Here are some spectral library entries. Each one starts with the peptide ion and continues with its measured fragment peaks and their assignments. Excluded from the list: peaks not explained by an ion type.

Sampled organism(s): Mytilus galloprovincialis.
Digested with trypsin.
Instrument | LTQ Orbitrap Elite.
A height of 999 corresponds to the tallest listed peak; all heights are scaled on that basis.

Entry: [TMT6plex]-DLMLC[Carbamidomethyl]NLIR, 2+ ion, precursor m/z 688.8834
133.043 / 142 [C(cam) immonium]
158.092 / 139 [y1-NH3]
175.119 / 555 [y1]
230.170 / 529 [intact tag]
271.176 / 185 [y2-NH3]
288.203 / 103 [y2]
345.197 / 469 [b1]
388.165 / 227 [LC[Carbamidomethyl]N internal]
405.161 / 87 [MLC[Carbamidomethyl] internal]
430.285 / 158 [a2]
458.281 / 415 [b2]
498.301 / 104 [y4-NH3]
589.322 / 999 [b3]
702.405 / 511 [b4]
771.422 / 187 [y6-NH3]
834.437 / 112 [a5]
862.439 / 328 [b5]
919.478 / 112 [y7]
976.480 / 341 [b6]
1032.569 / 352 [y8]
Confidence: 99%

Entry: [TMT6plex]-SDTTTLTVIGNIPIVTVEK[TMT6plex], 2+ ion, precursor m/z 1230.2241
183.149 / 169 [IP-CO internal]
211.144 / 280 [IP internal]
230.171 / 921 [intact tag]
285.156 / 208 [IGN internal]
310.213 / 173 [PIV internal]
376.276 / 374 [y1]
432.229 / 466 [b2]
505.319 / 290 [y2]
533.278 / 199 [b3]
604.388 / 247 [y3]
606.329 / 122 [a4]
634.325 / 419 [b4]
705.435 / 410 [y4]
707.377 / 159 [a5]
717.362 / 265 [b5-H2O]
735.373 / 653 [b5]
804.500 / 206 [y5]
830.443 / 170 [b6-H2O]
848.457 / 615 [b6]
931.497 / 443 [b7-H2O]
949.504 / 999 [b7]
1014.642 / 867 [y7]
1030.558 / 220 [b8-H2O]
1048.573 / 586 [b8]
1218.676 / 177 [b10]
1332.714 / 224 [b11]
Confidence: 99%

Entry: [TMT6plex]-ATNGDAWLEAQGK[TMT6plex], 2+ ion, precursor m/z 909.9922
159.092 / 114 [W immonium]
230.170 / 999 [intact tag]
273.212 / 188 [a1]
301.207 / 205 [b1]
376.275 / 98 [y1]
402.255 / 118 [b2]
433.298 / 231 [y2]
488.303 / 44 [a3]
516.299 / 58 [b3]
561.355 / 105 [y3]
632.393 / 200 [y4]
688.347 / 634 [b5]
731.389 / 81 [a6]
759.385 / 366 [b6]
761.434 / 97 [y5]
874.520 / 105 [y6]
917.465 / 188 [a7]
945.463 / 255 [b7]
1030.555 / 42 [a8]
1058.550 / 95 [b8]
1131.628 / 74 [y8]
1187.586 / 161 [b9]
1818.972 / 100 [precursor]
Confidence: 99%